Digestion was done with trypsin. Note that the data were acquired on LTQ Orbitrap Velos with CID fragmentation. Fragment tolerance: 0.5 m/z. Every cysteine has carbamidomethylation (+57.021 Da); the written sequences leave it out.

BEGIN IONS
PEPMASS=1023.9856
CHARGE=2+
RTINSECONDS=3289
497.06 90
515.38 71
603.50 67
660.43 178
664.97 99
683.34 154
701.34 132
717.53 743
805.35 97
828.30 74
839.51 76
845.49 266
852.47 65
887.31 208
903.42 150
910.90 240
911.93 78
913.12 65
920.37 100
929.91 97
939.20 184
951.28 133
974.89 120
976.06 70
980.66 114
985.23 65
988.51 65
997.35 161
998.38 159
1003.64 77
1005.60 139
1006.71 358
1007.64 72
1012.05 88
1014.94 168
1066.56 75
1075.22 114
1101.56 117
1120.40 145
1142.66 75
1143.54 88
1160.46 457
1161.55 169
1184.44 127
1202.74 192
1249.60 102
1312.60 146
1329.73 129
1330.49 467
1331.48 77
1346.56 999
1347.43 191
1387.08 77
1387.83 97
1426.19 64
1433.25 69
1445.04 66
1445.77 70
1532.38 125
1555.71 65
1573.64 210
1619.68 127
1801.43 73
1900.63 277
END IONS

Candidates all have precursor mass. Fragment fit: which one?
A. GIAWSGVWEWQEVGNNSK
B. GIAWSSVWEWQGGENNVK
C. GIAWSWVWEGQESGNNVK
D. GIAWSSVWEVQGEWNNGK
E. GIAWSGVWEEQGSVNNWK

Select B (GIAWSSVWEWQGGENNVK). b and y ion matches: 6 for A, 21 for B, 10 for C, 11 for D and 8 for E.

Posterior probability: 0.99
Ions assigned: 497.06 = b(5)-H2O, 515.38 = b(5), 603.50 = y(5), 660.43 = y(6), 664.97 = y(11)-H2O^2, 683.34 = b(7)-H2O, 701.34 = b(7), 717.53 = y(7), 828.30 = y(8)-NH3, 845.49 = y(8), 887.31 = b(8), 903.42 = y(15)^2, 929.91 = y(16)-H2O^2, 939.20 = y(16)^2, 988.51 = a(9), 1014.94 = p-H2O^2, 1142.66 = y(10)-H2O, 1143.54 = y(10)-NH3, 1160.46 = y(10), 1161.55 = y(10) 13C, 1184.44 = b(10)-H2O, 1202.74 = b(10), 1312.60 = b(11)-H2O, 1330.49 = b(11), 1331.48 = b(11) 13C, 1346.56 = y(11), 1347.43 = y(11) 13C, 1387.83 = b(12), 1445.77 = y(12), 1555.71 = b(14)-H2O, 1573.64 = b(14), 1619.68 = y(14), 1900.63 = b(17)